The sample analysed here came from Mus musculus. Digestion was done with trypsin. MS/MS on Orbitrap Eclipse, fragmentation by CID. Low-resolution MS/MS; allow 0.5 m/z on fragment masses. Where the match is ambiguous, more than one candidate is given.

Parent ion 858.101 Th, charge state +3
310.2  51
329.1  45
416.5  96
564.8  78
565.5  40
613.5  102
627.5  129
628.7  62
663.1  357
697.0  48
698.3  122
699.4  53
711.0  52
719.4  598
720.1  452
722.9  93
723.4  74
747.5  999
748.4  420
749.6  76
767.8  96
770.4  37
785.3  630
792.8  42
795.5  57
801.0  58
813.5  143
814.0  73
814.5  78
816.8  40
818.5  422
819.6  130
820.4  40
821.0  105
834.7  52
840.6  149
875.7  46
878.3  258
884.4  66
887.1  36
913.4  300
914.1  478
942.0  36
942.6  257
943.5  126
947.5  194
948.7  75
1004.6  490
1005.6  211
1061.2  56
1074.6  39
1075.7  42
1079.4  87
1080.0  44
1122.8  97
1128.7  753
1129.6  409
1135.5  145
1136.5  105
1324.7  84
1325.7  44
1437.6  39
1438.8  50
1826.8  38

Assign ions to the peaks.
329.1 -> y3 +GPR | 416.5 -> y4 +S | 747.5 -> y7 +PAY | 818.5 -> y8 +A | 947.5 -> y9 +E | 1004.6 -> y10 +G | 1135.5 -> y11 +M | 722.9 -> y14++ +PVL | 942.6 -> b5 | 1128.7 -> b6 +W | 564.8 -> b6++ | 613.5 -> b7++ +P | 1324.7 -> b8 +V | 663.1 -> b8++ | 719.4 -> b9++ +L | 785.3 -> b10++ +M | 813.5 -> b11++ +G | 878.3 -> b12++ +E | 913.4 -> b13++ +A | 1079.4 -> b16++ +PAY | 1122.8 -> b17++ +S | 1061.2 -> y19-H2O++ | 748.4 -> y7 isotope | 819.6 -> y8 isotope | 943.5 -> b5 isotope | 1005.6 -> y10 isotope | 1129.6 -> b6 isotope | 1136.5 -> y11 isotope | 1325.7 -> b8 isotope

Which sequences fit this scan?
[+304.2071]-EFFDVWPVLMGEAPAYSGPR
Reliability: confident, 99%
Lower-ranked matches: none close